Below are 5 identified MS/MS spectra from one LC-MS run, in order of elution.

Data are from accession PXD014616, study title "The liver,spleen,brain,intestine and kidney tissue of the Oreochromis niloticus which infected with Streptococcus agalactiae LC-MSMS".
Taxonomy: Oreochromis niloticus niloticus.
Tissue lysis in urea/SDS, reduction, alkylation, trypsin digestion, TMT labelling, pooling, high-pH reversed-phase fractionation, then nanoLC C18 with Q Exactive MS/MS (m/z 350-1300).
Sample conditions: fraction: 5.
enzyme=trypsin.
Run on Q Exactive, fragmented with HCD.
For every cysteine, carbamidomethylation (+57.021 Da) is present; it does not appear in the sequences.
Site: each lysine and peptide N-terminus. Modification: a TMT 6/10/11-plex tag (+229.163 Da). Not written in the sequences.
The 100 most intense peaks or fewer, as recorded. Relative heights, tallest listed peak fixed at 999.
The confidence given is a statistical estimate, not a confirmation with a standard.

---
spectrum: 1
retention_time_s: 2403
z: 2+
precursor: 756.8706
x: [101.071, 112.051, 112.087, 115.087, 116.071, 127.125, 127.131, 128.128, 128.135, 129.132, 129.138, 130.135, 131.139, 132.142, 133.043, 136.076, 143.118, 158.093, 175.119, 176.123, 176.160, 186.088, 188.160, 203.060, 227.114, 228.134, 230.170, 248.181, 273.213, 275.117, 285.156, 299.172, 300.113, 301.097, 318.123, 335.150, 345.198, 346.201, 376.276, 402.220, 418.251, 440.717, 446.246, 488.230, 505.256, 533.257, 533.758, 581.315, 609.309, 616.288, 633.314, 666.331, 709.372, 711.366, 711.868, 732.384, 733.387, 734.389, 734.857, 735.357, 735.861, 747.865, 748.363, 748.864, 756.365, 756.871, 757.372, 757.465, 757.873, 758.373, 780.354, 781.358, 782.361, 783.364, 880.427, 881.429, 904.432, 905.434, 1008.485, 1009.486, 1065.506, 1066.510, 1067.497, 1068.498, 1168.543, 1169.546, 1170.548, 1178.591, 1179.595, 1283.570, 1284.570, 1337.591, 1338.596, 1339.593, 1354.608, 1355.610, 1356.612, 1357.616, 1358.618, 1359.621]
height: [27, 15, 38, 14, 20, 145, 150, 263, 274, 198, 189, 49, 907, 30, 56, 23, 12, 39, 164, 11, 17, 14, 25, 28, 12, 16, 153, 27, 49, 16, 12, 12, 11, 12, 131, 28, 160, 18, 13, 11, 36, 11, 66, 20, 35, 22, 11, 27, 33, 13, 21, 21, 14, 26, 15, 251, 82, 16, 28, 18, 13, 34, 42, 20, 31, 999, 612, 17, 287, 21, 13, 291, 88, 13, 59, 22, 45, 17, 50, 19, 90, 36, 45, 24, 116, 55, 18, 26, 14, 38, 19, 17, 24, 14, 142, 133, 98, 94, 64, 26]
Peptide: DTYGDVQGICR (prob. 99%)
Backbone bonds with an ion: 10 of 10
Peak identities:
175.12	y1
335.15	y2
505.26	y4
633.31	y5
732.38	y6
904.43	y8
1067.50	y9
1168.54	y10
345.20	b1
446.25	b2
609.31	b3
666.33	b4
781.36	b5
880.43	b6
1008.49	b7
1065.51	b8
1178.59	b9
158.09	y1-NH3
318.12	y2-NH3
488.23	y4-NH3
616.29	y5-NH3
418.25	a2
581.32	a3
747.87	parent-H2O++
748.36	parent-NH3++
756.87	parent++
186.09	internal-QG
228.13	internal-VQ
285.16	internal-VQG
299.17	internal-QGI
101.07	Q immonium
112.09	R-NH3 immonium
133.04	C(cam) immonium
136.08	Y immonium
230.17	cleaved tag
127.13	reporter ion
127.13	reporter ion
128.13	reporter ion
128.14	reporter ion
129.13	reporter ion
129.14	reporter ion
130.14	reporter ion
131.14	reporter ion
132.14	reporter ion isotope
176.12	y1 isotope
346.20	b1 isotope
733.39	y6 isotope
734.39	y6 2nd isotope
748.86	parent-NH3++ isotope
757.37	parent++ isotope
757.87	parent++ 2nd isotope
758.37	parent++ 3rd isotope
782.36	b5 isotope
783.36	b5 2nd isotope
881.43	b6 isotope
905.43	y8 isotope
1009.49	b7 isotope
1066.51	b8 isotope
1068.50	y9 isotope
1169.55	y10 isotope
1170.55	y10 2nd isotope
1179.60	b9 isotope

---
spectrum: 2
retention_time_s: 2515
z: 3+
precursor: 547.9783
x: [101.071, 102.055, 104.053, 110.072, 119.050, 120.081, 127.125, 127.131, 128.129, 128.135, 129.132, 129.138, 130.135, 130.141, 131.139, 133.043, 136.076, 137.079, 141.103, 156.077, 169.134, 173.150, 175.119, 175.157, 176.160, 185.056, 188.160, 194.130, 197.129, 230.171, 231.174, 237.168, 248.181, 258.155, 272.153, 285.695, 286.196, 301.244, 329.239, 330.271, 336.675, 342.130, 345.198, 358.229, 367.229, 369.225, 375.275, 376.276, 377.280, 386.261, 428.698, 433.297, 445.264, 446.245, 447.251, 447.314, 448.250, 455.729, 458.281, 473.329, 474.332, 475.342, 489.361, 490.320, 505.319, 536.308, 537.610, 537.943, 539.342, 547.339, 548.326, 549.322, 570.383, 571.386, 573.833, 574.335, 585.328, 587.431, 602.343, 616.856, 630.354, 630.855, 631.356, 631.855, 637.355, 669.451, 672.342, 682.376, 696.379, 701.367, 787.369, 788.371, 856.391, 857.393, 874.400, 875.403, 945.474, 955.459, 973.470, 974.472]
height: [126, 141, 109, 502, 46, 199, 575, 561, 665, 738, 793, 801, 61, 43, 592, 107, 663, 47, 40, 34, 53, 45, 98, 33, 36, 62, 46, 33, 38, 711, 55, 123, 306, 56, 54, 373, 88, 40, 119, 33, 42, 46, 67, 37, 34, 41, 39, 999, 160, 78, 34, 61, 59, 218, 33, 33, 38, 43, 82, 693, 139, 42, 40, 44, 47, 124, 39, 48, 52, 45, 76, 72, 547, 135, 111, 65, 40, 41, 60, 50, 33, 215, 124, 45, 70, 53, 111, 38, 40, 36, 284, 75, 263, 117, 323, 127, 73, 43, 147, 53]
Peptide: DTPEDSVVPPK (prob. 99%)
Backbone bonds with an ion: 9 of 10
Peak identities:
376.28	y1
473.33	y2
237.17	y2++
570.38	y3
285.70	y3++
669.45	y4
345.20	b1
446.25	b2
672.34	b4
787.37	b5
874.40	b6
973.47	b7
856.39	b6-H2O
955.46	b7-H2O
945.47	a7
169.13	internal-VP-CO
197.13	internal-VP
342.13	internal-PED
102.06	E immonium
230.17	cleaved tag
127.13	reporter ion
127.13	reporter ion
128.13	reporter ion
128.14	reporter ion
129.13	reporter ion
129.14	reporter ion
130.14	reporter ion
130.14	reporter ion
131.14	reporter ion
231.17	cleaved tag isotope
286.20	y3++ isotope
377.28	y1 isotope
447.25	b2 isotope
474.33	y2 isotope
571.39	y3 isotope
788.37	b5 isotope
857.39	b6-H2O isotope
875.40	b6 isotope
974.47	b7 isotope

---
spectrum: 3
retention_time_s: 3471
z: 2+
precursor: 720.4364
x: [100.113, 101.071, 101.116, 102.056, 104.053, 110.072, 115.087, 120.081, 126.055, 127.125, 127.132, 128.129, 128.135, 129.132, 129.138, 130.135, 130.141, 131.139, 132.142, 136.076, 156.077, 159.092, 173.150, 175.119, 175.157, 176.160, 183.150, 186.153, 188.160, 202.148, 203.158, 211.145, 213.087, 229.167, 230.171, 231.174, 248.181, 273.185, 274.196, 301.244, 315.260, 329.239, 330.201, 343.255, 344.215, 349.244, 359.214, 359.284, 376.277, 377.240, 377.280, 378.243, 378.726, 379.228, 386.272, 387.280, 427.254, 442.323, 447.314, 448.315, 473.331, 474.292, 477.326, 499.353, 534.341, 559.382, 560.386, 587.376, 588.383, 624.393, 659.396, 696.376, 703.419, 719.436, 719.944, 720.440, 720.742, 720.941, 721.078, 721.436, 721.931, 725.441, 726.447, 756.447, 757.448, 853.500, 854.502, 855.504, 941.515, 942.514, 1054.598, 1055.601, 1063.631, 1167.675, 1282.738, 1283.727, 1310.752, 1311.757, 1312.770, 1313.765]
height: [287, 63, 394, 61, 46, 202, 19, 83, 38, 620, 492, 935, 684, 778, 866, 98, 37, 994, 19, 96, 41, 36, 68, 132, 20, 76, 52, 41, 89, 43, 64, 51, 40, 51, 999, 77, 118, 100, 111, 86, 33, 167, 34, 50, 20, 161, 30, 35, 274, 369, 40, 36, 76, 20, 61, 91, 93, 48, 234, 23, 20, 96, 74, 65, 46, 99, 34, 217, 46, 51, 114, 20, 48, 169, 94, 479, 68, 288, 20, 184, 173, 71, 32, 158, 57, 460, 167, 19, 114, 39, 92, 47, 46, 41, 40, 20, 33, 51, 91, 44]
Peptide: FPIPPPDAK (prob. 99%)
Backbone bonds with an ion: 7 of 8
Peak identities:
376.28	y1
447.31	y2
659.40	y4
330.20	y4++
756.45	y5
378.73	y5++
853.50	y6
427.25	y6++
1063.63	y8
377.24	b1
474.29	b2
587.38	b3
349.24	a1
559.38	a3
720.44	parent++
120.08	F immonium
230.17	cleaved tag
127.13	reporter ion
127.13	reporter ion
128.13	reporter ion
128.14	reporter ion
129.13	reporter ion
129.14	reporter ion
130.14	reporter ion
130.14	reporter ion
131.14	reporter ion
132.14	reporter ion isotope
231.17	cleaved tag isotope
377.28	y1 isotope
378.24	b1 isotope
379.23	y5++ isotope
448.32	y2 isotope
560.39	a3 isotope
588.38	b3 isotope
720.94	parent++ isotope
721.44	parent++ 2nd isotope
757.45	y5 isotope
854.50	y6 isotope
855.50	y6 2nd isotope

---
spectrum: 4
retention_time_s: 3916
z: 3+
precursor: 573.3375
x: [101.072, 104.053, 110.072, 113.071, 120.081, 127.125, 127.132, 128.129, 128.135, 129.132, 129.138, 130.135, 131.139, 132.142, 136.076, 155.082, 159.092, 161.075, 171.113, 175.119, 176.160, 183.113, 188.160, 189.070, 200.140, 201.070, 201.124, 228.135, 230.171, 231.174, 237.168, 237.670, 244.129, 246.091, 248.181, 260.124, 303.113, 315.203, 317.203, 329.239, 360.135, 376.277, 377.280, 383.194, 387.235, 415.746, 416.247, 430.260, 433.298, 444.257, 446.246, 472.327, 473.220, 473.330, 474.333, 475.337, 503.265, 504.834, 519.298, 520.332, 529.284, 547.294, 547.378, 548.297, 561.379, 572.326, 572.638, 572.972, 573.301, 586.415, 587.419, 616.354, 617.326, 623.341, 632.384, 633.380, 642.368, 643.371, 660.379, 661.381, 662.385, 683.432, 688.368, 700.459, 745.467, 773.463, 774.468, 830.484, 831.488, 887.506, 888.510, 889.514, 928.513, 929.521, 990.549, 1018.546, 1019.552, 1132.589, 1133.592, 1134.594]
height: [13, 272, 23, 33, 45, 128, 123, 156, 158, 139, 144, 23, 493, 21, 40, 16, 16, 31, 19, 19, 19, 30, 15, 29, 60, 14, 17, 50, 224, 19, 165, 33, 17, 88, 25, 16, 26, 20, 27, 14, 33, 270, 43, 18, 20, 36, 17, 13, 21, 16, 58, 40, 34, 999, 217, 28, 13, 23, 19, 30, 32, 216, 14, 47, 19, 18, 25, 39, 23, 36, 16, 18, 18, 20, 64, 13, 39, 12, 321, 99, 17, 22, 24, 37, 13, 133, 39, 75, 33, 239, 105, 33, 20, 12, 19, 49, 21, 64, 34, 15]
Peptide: SETIIGGMNLPK (prob. 99%)
Backbone bonds with an ion: 11 of 11
Peak identities:
376.28	y1
473.33	y2
237.17	y2++
586.42	y3
700.46	y4
317.20	b1
446.25	b2
547.29	b3
660.38	b4
773.46	b5
830.48	b6
887.51	b7
1018.55	b8
1132.59	b9
683.43	y4-NH3
928.51	y7-NH3
529.28	b3-H2O
642.37	b4-H2O
519.30	a3
632.38	a4
745.47	a5
990.55	a8
161.08	internal-GM-CO
171.11	internal-IG
189.07	internal-GM
200.14	internal-NL-CO
228.14	internal-NL
246.09	internal-MN
303.11	internal-GMN
360.14	internal-GGMN
104.05	M immonium
230.17	cleaved tag
127.13	reporter ion
127.13	reporter ion
128.13	reporter ion
128.14	reporter ion
129.13	reporter ion
129.14	reporter ion
130.14	reporter ion
131.14	reporter ion
132.14	reporter ion isotope
231.17	cleaved tag isotope
237.67	y2++ isotope
377.28	y1 isotope
474.33	y2 isotope
475.34	y2 2nd isotope
548.30	b3 isotope
587.42	y3 isotope
643.37	b4-H2O isotope
661.38	b4 isotope
662.39	b4 2nd isotope
774.47	b5 isotope
831.49	b6 isotope
888.51	b7 isotope
889.51	b7 2nd isotope
929.52	y7-NH3 isotope
1019.55	b8 isotope
1133.59	b9 isotope
1134.59	b9 2nd isotope

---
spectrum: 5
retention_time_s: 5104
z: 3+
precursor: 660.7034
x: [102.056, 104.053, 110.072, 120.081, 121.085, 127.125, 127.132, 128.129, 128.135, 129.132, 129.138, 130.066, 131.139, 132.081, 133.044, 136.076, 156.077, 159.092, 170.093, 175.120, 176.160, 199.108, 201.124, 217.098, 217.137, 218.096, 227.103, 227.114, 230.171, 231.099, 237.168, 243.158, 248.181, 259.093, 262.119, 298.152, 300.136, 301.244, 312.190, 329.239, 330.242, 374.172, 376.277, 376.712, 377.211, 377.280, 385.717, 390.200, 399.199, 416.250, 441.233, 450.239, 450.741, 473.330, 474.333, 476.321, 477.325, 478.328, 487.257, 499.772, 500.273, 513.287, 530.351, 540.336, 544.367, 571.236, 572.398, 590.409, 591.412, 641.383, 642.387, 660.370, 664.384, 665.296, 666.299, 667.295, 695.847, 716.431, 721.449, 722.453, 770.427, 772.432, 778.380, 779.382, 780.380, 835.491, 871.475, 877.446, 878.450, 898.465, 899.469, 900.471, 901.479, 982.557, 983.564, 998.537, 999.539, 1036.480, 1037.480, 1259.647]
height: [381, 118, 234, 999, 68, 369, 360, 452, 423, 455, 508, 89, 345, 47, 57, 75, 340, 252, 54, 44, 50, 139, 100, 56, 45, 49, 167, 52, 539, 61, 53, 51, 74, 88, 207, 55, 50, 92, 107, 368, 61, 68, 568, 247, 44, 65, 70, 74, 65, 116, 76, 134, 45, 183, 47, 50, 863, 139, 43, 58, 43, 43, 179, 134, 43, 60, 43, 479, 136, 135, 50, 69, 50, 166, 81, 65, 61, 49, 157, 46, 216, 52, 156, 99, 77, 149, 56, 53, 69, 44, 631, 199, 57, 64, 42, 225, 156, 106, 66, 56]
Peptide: VPNTEEVFNMLTK (prob. 99%)
Backbone bonds with an ion: 11 of 12
Peak identities:
376.28	y1
477.33	y2
590.41	y3
721.45	y4
835.49	y5
982.56	y6
329.24	b1
540.34	b3
641.38	b4
770.43	b5
899.47	b6
998.54	b7
1259.65	b9
572.40	y3-H2O
301.24	a1
871.48	a6
231.10	internal-TE
259.09	internal-EE
262.12	internal-FN
571.24	internal-PNTEE
102.06	E immonium
104.05	M immonium
120.08	F immonium
230.17	cleaved tag
127.13	reporter ion
127.13	reporter ion
128.13	reporter ion
128.14	reporter ion
129.13	reporter ion
129.14	reporter ion
131.14	reporter ion
121.09	F immonium isotope
330.24	b1 isotope
377.28	y1 isotope
478.33	y2 isotope
591.41	y3 isotope
642.39	b4 isotope
722.45	y4 isotope
900.47	b6 isotope
901.48	b6 2nd isotope
983.56	y6 isotope
999.54	b7 isotope